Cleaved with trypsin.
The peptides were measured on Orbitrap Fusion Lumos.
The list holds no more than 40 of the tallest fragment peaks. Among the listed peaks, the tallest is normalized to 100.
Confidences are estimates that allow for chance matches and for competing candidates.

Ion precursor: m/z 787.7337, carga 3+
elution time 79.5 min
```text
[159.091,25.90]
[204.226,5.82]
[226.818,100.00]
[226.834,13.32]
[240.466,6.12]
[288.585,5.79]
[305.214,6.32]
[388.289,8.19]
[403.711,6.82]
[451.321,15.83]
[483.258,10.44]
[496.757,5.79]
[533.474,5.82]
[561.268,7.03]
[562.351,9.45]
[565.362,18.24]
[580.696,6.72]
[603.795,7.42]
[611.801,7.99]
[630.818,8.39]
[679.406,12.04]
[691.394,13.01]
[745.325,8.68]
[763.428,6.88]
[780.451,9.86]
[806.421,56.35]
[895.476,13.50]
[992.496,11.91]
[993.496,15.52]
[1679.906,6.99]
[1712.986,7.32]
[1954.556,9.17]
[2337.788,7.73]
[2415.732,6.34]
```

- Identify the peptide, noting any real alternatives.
  (+304.21)-ASVEDWETMIDTNNK(+304.21)
Confidence in the match: 99%

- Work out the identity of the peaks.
  - y1+, 451.32
- y2+, 565.36
- y3+, 679.41
- y4+, 780.45
- y5+, 895.48
- b3+, 562.35
- b4+, 691.39
- b5+, 806.42
- b6+, 992.50
- y4-NH3+, 763.43
- immonium W, 159.09
- whole tag, 305.21